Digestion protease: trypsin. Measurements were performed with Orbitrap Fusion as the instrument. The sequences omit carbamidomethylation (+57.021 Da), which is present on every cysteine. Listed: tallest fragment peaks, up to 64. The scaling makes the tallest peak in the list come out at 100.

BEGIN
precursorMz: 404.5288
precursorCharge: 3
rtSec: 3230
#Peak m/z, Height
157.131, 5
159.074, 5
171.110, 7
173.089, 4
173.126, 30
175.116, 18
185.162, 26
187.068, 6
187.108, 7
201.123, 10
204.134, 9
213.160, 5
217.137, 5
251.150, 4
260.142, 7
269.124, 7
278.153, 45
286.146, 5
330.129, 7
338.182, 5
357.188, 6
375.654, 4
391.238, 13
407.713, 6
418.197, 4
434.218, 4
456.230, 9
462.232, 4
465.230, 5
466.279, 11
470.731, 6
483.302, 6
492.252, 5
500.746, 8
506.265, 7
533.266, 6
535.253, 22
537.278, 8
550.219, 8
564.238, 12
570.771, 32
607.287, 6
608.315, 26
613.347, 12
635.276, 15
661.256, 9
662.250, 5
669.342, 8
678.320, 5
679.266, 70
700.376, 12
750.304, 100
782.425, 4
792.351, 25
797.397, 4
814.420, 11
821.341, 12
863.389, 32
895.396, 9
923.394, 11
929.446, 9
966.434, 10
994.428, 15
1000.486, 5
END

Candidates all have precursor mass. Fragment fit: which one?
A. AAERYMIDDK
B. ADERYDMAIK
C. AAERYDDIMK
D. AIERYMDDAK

Choose C, AAERYDDIMK. Ion matches (b and y): 3 for A, 5 for B, 7 for C and 2 for D.

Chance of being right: 99%
Peak annotations:
| m/z | ion |
|---|---|
| 278.153 | y(2) |
| 391.238 | y(3) |
| 506.265 | y(4) |
| 470.731 | y(7)++ |
| 535.253 | y(8)++ |
| 570.771 | y(9)++ |
| 821.341 | b(7) |
| 260.142 | y(2)-H2O |